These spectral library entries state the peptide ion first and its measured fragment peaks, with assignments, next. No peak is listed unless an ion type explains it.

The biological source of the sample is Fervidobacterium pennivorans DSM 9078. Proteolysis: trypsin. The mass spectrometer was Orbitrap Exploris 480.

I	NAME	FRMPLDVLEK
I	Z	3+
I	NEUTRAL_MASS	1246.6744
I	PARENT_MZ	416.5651
120.081 -- 58 [imm F] / 129.102 -- 41 [y1-H2O] / 130.086 -- 15 [y1-NH3] /
147.113 -- 35 [y1] / 185.164 -- 10 [int VL-CO] / 187.107 -- 20 [int DV-CO] /
213.159 -- 6 [int VL] / 215.102 -- 21 [int DV] / 215.139 -- 13 [int LE-CO] /
218.112 -- 45 [b3++] / 243.134 -- 14 [int LE] / 258.144 -- 31 [y2-H2O] /
266.638 -- 6 [b4++] / 276.155 -- 27 [y2] / 287.150 -- 33 [b2-NH3] /
304.176 -- 52 [b2] / 326.171 -- 6 [int PLD] / 328.187 -- 11 [int LDV] /
389.239 -- 36 [y3] / 407.222 -- 15 [a3] / 435.217 -- 100 [b3] /
488.307 -- 17 [y4] / 585.327 -- 4 [y5-H2O] / 586.311 -- 10 [y5-NH3] /
603.333 -- 38 [y5] / 617.361 -- 9 [a5] / 645.355 -- 7 [b5] /
716.421 -- 4 [y6] / 760.380 -- 32 [b6]
$$$$
ID confidence: 0.99

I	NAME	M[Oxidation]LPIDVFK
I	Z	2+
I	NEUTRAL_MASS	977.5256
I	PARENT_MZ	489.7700
120.081 -- 77 [imm F] / 129.102 -- 56 [y1-H2O] / 130.086 -- 15 [y1-NH3] /
147.113 -- 24 [y1] / 183.149 -- 13 [int LP-CO] / 197.129 -- 5 [b2-CH4SO] /
211.144 -- 7 [int LP] / 233.133 -- 100 [a2] / 261.128 -- 9 [b2] /
276.173 -- 2 [y2-H2O] / 294.181 -- 12 [y2] / 326.171 -- 34 [int PID] /
359.710 -- 11 [y6++] / 393.249 -- 9 [y3] / 425.240 -- 19 [int PIDV] /
457.771 -- 7 [precursor-CH4SO++] / 508.278 -- 10 [y4] / 572.310 -- 6 [int PIDVF] /
621.360 -- 10 [y5] / 718.412 -- 55 [y6]
$$$$
ID confidence: 0.99

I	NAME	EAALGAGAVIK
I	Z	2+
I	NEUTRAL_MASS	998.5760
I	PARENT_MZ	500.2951
129.066 -- 6 [int GA] / 129.102 -- 75 [y1-H2O] / 130.086 -- 10 [y1-NH3] /
147.113 -- 24 [y1] / 157.133 -- 26 [int AL-CO] / 171.113 -- 5 [int LG] /
173.092 -- 41 [a2] / 183.076 -- 17 [b2-H2O] / 185.128 -- 8 [int AL] /
201.087 -- 39 [b2] / 228.134 -- 6 [int GAV] / 242.150 -- 3 [int ALG] /
254.113 -- 11 [b3-H2O] / 257.124 -- 18 [int GAGA] / 260.197 -- 25 [y2] /
272.124 -- 26 [b3] / 299.170 -- 5 [int LGAG] / 487.324 -- 15 [y5] /
558.361 -- 14 [y6] / 615.382 -- 100 [y7] / 728.466 -- 25 [y8] /
799.503 -- 20 [y9]
$$$$
ID confidence: 0.99

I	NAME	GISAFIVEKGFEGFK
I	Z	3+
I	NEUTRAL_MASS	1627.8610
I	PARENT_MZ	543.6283
120.081 -- 48 [imm F] / 129.102 -- 15 [y1-H2O] / 130.086 -- 6 [y1-NH3] /
131.081 -- 6 [int SA-CO] / 143.118 -- 100 [a2] / 147.113 -- 12 [y1] /
159.077 -- 6 [int SA] / 171.113 -- 17 [b2] / 185.164 -- 4 [int IV-CO] /
201.124 -- 7 [int IS] / 213.160 -- 3 [int IV] / 219.112 -- 3 [int AF] /
229.118 -- 39 [int VE] / 233.164 -- 8 [int FI-CO] / 240.134 -- 7 [b3-H2O] /
258.145 -- 6 [b3] / 261.160 -- 6 [int FI] / 306.145 -- 23 [int SAF] /
342.202 -- 4 [int IVE] / 351.202 -- 4 [y3] / 419.230 -- 5 [int ISAF] /
462.240 -- 3 [y4-H2O] / 480.246 -- 3 [y4] / 520.774 -- 5 [y9++] /
650.849 -- 5 [y11++] / 684.336 -- 14 [y6] / 686.368 -- 5 [y12++] /
729.880 -- 8 [y13++] / 730.389 -- 10 [y13++ isotope] / 812.434 -- 11 [y7] /
923.461 -- 3 [y8-H2O] / 941.467 -- 15 [y8] / 1040.541 -- 25 [y9] /
1153.627 -- 7 [y10]
$$$$
ID confidence: 0.99